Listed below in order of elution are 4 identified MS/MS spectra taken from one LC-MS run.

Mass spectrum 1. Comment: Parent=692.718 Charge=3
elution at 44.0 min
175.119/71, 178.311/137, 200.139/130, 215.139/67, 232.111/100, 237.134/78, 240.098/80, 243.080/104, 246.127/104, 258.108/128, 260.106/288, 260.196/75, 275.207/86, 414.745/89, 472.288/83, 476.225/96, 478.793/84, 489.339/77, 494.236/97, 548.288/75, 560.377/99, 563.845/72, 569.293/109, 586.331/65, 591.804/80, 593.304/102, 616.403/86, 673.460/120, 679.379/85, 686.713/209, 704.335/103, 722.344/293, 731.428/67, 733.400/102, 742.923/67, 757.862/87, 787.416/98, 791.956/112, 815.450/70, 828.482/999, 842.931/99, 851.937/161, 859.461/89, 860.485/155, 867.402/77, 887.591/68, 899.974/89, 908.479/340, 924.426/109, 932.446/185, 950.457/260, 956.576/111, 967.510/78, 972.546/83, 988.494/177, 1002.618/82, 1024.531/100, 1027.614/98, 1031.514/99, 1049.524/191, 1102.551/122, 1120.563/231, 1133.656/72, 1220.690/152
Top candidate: Q(+0.98)QVHVELDVAKPDLTAALK
Est. probability: 95%
Also possible: none close
Labelled peaks: 200.14 = internal AK, 215.14 = internal LT, 237.13 = internal VH, 240.10 = b2-H2O, 258.11 = b2, 260.20 = y2, 414.75 = y8++, 476.23 = b4-H2O, 478.79 = y9++, 494.24 = b4, 563.85 = y11++, 569.29 = internal PDLTAA, 593.30 = b5, 616.40 = y6, 686.71 = precursor-H2O+++, 704.34 = b6-H2O, 722.34 = b6, 731.43 = y7, 787.42 = b14++, 791.96 = y15++, 828.48 = y8, 860.49 = y16++, 899.97 = b17-H2O++, 932.45 = b8-H2O, 950.46 = b8, 956.58 = y9, 1027.61 = y10, 1031.51 = b9-H2O, 1049.52 = b9, 1102.55 = b10-H2O, 1120.56 = b10

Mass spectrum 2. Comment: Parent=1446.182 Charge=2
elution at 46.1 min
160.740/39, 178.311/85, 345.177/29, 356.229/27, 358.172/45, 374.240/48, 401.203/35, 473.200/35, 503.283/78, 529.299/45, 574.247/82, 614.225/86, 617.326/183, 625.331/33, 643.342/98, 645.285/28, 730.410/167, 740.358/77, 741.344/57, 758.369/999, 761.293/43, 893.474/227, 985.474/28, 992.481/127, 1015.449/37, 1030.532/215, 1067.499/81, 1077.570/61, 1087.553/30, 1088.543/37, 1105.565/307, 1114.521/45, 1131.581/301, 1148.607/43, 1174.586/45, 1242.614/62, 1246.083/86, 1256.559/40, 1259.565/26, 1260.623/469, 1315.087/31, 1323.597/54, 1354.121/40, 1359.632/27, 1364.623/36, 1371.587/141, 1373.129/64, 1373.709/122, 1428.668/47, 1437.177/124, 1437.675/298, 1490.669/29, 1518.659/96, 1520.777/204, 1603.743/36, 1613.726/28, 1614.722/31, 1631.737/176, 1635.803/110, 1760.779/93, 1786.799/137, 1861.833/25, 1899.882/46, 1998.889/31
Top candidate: LATDKNDPHLC(+47.98)DFIETHYLNEQVK
Est. probability: 90%
Also possible: none close
Labelled peaks: 345.18 = internal TDK, 356.23 = y3-H2O, 358.17 = internal DKN, 374.24 = y3, 401.20 = b4, 473.20 = internal DKND, 503.28 = y4, 529.30 = b5, 614.23 = internal PHLC(+47.98)D, 617.33 = y5, 625.33 = b6-H2O, 643.34 = b6, 730.41 = y6, 740.36 = b7-H2O, 741.34 = b7-NH3, 758.37 = b7, 761.29 = internal PHLC(+47.98)DF, 893.47 = y7, 992.48 = b9, 1030.53 = y8, 1067.50 = y17++, 1077.57 = a10, 1087.55 = b10-H2O, 1088.54 = b10-NH3, 1105.57 = b10, 1131.58 = y9, 1242.61 = y10-H2O, 1246.08 = y20++, 1256.56 = b11, 1259.57 = b21++, 1260.62 = y10, 1315.09 = b22-NH3++, 1323.60 = b22++, 1354.12 = y22++, 1364.62 = b23-NH3++, 1371.59 = b12, 1373.13 = b23++, 1373.71 = y11, 1437.18 = precursor-H2O++, 1437.68 = precursor-NH3++, 1490.67 = a13, 1518.66 = b13, 1520.78 = y12, 1603.74 = a14, 1613.73 = b14-H2O, 1614.72 = b14-NH3, 1631.74 = b14, 1635.80 = y13, 1760.78 = b15, 1786.80 = y14, 1861.83 = b16, 1899.88 = y15, 1998.89 = b17

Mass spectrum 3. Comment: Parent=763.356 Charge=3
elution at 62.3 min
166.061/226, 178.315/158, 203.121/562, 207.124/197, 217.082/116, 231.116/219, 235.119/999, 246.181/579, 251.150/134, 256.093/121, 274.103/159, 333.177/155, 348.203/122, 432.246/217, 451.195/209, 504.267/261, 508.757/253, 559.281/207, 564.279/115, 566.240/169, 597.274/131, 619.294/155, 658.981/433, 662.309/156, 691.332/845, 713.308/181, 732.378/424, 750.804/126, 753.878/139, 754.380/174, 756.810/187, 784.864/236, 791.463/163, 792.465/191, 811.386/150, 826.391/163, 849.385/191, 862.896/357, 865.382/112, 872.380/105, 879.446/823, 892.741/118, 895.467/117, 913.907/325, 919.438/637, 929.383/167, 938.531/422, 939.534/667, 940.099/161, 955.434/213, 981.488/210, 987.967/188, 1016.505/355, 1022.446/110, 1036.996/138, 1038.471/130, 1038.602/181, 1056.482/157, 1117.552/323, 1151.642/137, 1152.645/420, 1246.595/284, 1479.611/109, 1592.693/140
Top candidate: TDPHLCDFLETHFLDEEVK
Est. probability: 99%
Also possible: none close
Labelled peaks: 217.08 = b2, 246.18 = y2, 348.20 = internal PHL, 451.20 = b4, 504.27 = y4, 508.76 = y8++, 559.28 = y9++, 564.28 = b5, 566.24 = internal PHLCD, 619.29 = y5, 658.98 = y16+++, 691.33 = y17+++, 713.31 = internal PHLCDF, 732.38 = y6, 753.88 = y12++, 754.38 = y12++ iso1, 811.39 = y13++, 826.39 = b14-H2O++, 862.90 = y14++, 879.45 = y7, 919.44 = y15++, 929.38 = b8, 987.97 = y16++, 1016.51 = y8, 1117.55 = y9, 1246.60 = y10

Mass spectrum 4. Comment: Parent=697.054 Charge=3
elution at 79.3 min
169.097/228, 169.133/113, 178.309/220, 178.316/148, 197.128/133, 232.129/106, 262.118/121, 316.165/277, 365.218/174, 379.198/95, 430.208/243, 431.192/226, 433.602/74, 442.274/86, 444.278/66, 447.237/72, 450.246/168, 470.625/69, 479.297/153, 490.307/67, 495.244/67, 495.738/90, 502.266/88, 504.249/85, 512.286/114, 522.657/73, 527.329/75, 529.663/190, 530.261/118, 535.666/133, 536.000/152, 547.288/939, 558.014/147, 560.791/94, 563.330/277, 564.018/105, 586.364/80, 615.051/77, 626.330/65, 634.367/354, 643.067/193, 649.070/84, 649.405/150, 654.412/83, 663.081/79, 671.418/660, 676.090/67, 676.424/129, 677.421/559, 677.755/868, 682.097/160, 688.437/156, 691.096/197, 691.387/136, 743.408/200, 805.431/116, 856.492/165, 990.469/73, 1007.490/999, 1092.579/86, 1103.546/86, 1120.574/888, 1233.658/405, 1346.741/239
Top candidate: HIAQLAGNSDLILPVPAFNV
Est. probability: 99%
Also possible: none close
Labelled peaks: 169.10 = internal PA, 169.13 = internal PV-CO, 197.13 = internal PV, 232.13 = y2, 262.12 = internal FN, 316.17 = internal PAF, 365.22 = internal PVPA, 379.20 = y3, 430.21 = internal PAFN, 450.25 = b4, 495.24 = b10-H2O++, 495.74 = b10-NH3++, 504.25 = b10++, 512.29 = internal PVPAF, 530.26 = y5-NH3, 547.29 = y5, 560.79 = b11++, 563.33 = b5, 626.33 = internal PVPAFN, 634.37 = b6, 691.39 = b7, 743.41 = y7, 805.43 = b8, 856.49 = y8, 990.47 = b10-NH3, 1007.49 = b10, 1092.58 = a11, 1103.55 = b11-NH3, 1120.57 = b11, 1233.66 = b12, 1346.74 = b13

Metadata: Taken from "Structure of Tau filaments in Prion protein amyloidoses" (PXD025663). The sample was taken from Homo sapiens. The proteins underwent trypsin digestion. Which instrument and fragmentation? Orbitrap Fusion Lumos and HCD.